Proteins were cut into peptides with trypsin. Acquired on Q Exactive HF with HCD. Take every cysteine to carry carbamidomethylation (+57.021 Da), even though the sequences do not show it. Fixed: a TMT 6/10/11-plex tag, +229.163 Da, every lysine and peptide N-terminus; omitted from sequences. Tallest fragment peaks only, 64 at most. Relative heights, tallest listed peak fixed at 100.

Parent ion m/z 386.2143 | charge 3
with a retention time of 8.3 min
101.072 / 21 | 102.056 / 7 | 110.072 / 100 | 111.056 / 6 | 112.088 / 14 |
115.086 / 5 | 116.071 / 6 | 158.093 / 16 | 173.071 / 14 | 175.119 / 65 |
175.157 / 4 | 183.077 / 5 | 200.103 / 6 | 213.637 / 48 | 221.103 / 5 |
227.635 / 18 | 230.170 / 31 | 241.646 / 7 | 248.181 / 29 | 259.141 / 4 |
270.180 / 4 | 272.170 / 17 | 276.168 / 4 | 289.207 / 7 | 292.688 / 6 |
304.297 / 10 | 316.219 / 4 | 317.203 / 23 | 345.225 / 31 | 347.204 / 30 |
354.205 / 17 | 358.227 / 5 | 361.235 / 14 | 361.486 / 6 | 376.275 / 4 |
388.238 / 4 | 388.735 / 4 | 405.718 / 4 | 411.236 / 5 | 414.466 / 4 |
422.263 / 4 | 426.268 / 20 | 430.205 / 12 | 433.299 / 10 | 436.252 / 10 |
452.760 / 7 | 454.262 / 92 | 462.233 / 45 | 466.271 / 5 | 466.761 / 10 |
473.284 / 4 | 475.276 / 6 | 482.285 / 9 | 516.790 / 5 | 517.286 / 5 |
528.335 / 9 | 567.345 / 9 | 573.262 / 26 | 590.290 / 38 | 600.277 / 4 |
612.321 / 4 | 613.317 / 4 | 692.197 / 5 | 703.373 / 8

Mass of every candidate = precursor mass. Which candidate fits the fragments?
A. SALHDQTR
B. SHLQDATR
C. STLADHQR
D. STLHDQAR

SHLQDATR, candidate B.

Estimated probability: 99%
Fragment assignments: 175.119 y1, 276.168 y2, 347.204 y3, 462.233 y4, 590.290 y5, 703.373 y6, 317.203 b1, 454.262 b2, 227.635 b2++, 567.345 b3, 405.718 b5++, 158.093 y1-NH3, 259.141 y2-NH3, 573.262 y5-NH3, 436.252 b2-H2O, 289.207 a1, 426.268 a2, 101.072 Q immonium, 110.072 H immonium, 112.088 R-NH3 immonium, 230.170 intact tag